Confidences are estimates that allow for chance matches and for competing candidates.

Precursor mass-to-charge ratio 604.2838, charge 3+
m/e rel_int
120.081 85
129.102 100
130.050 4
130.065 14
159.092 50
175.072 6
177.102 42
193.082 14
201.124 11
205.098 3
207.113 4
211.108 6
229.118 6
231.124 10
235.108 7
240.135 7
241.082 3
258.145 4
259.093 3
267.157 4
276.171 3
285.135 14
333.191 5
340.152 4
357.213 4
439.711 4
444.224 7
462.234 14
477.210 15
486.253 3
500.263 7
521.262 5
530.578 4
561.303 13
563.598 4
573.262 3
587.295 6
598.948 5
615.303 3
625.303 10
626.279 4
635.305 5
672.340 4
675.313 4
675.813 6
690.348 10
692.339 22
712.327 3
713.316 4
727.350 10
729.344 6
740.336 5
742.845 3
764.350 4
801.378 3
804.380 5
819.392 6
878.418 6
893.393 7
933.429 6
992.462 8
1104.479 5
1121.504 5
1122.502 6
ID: GFKEVEENWSKHFSS (near certain)
Theoretical neutral mass: 1809.8322 Da
Precursor error: -1.5 ppm
Cleavages seen: 11 of 14
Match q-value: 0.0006
Cleavage: one end was not made by the enzyme
Residues the ladder does not order: G1-F2, S10-K11
Marked peaks: 193.082 (y2), 340.152 (y3), 477.210 (y4), 692.339 (y6), 878.418 (y7), 439.711 (y7^2), 992.462 (y8), 1121.504 (y9), 675.313 (y11^2), 205.098 (b2), 333.191 (b3), 462.234 (b4), 561.303 (b5), 690.348 (b6), 819.392 (b7), 933.429 (b8), 175.072 (y2-18), 587.295 (y5-18), 1104.479 (y9-17), 444.224 (b4-18), 672.340 (b6-18), 801.378 (b7-18), 727.350 (b12-18^2), 177.102 (a2), 201.124 (int. EV-28), 207.113 (int. FS-28), 211.108 (int. EV-18), 229.118 (int. EV), 235.108 (int. FS), 240.135 (int. KE-18), 241.082 (int. EE-18), 258.145 (int. KE), 259.093 (int. EE), 276.171 (int. FK), 285.135 (int. HF), 357.213 (int. KEV), 500.263 (int. SKHF), 120.081 (Imm-F), 159.092 (Imm-W), 675.813 (y11^2 M+1), 1122.502 (y9 M+1)

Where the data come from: The protease here was Asp-N. For these measurements the instrument was Orbitrap Exploris 480 and fragmentation was done by HCD.